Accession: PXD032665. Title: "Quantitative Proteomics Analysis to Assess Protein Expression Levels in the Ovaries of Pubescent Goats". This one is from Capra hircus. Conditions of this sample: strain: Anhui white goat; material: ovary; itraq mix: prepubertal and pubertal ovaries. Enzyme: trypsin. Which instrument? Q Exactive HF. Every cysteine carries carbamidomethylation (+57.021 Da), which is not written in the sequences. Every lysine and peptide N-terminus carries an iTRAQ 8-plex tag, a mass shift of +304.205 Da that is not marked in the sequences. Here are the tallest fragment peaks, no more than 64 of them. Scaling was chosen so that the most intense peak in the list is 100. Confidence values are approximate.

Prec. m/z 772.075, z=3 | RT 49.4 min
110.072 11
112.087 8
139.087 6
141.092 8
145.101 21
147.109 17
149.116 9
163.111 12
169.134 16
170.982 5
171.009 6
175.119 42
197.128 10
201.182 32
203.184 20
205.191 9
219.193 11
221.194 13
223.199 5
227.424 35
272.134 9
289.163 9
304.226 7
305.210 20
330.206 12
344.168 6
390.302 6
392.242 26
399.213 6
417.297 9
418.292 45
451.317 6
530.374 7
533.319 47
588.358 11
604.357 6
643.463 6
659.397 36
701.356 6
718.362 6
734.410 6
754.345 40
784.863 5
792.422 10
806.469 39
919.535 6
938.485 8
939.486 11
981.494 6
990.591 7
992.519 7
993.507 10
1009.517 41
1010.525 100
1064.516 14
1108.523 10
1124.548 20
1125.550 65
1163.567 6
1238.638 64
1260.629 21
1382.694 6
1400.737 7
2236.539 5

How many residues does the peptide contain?
It contains 18 residues.

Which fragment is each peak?
y1 +R 175.119 | y3 +HS 399.213 | y6 +PEE 754.345 | y8 +NL 981.494 | b1 +S 392.242 | b3 +PV 588.358 | b4 +A 659.397 | b5 +F 806.469 | b7 +LA 990.591 | y9-64 1064.516 | y11-64 1260.629 | immonium H 110.072 | immonium R-17 112.087 | intact tag 305.210

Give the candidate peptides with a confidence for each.
SPVAFLAPVM(ox)NLPEEHSR
Certainty: 99%

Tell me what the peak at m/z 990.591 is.
At m/z 990.591 the ion is b7, which denotes the first 7 residues (SPVAFLA), charge 1+.

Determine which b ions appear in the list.
b1, b3, b4, b5 and b7.

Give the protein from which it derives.
Lipopolysaccharide-binding protein (LBP, A0A452FAW4), residues 258 to 275; number of other genes with the same peptide: 1.